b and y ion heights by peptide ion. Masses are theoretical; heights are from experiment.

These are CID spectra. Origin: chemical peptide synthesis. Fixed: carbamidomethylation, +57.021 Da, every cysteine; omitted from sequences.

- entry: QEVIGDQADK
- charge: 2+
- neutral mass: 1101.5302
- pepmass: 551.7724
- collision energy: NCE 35
m/z (Th)	RA	Ion
633.284	100	y6
746.368	43	y7
845.436	16	y8
461.235	12	y4
357.177	8	b3
423.222	8	y8 2+
576.262	8	y5
258.108	6	b2
373.688	6	y7 2+
470.261	4	b4
262.140	2	y2
333.177	2	y3

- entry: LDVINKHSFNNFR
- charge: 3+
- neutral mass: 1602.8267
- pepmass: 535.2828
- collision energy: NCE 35
m/z (Th)	RA	Ion
688.365	100	y11 2+
638.831	71	y10 2+
745.879	55	y12 2+
582.289	44	y9 2+
784.374	16	y6
525.267	14	y8 2+
229.118	13	b2
550.273	12	y4
921.433	12	y7
328.187	10	b3
697.342	10	y5
461.220	8	y7 2+
454.253	5	b8 2+
392.690	3	y6 2+
410.737	3	b7 2+
436.230	3	y3
322.187	2	y2
441.271	2	b4
527.788	2	b9 2+
584.809	2	b10 2+
641.831	2	b11 2+
715.365	2	b12 2+

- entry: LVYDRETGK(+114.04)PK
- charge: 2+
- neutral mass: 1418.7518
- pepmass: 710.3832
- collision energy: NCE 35
m/z (Th)	RA	Ion
1176.601	100	b9
465.262	30	y7 2+
653.841	28	y10 2+
244.166	26	y2
604.307	23	y9 2+
644.373	16	y5
929.516	11	y7
776.394	10	b6
877.441	8	b7
543.325	6	y4
588.804	6	b9 2+
934.463	6	b8
1207.607	6	y9
647.351	5	b5
773.415	4	y6
486.303	3	y3
637.330	3	b10 2+
1044.543	3	y8
213.160	2	b2
491.250	2	b4
522.775	2	y8 2+

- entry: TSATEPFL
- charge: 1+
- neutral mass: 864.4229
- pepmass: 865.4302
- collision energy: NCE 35
m/z (Th)	RA	Ion
376.223	100	y3
490.214	25	b5
734.336	22	b7
505.266	7	y4
279.170	6	y2
606.313	6	y5
677.350	6	y6
587.267	3	b6

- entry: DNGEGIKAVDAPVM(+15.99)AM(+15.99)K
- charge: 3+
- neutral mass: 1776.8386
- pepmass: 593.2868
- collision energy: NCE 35
m/z (Th)	RA	Ion
708.342	100	y6
354.675	69	y6 2+
535.759	66	b11 2+
894.406	30	y8
390.193	22	y7 2+
500.241	20	b10 2+
447.707	16	y8 2+
1070.511	16	b11
442.727	11	b9 2+
497.241	11	y9 2+
584.286	11	b12 2+
779.379	11	y7
785.379	11	b8
884.447	11	b9
512.221	10	y4
611.289	10	y5
816.374	10	b16 2+
714.342	8	b7
999.474	8	b10
473.163	6	b5
532.759	6	y10 2+
707.338	6	b14 2+
357.674	4	b7 2+
365.185	4	y3
633.820	3	b13 2+
294.148	2	y2
831.913	2	y16 2+
742.856	1	b15 2+
746.381	1	y14 2+
774.892	1	y15 2+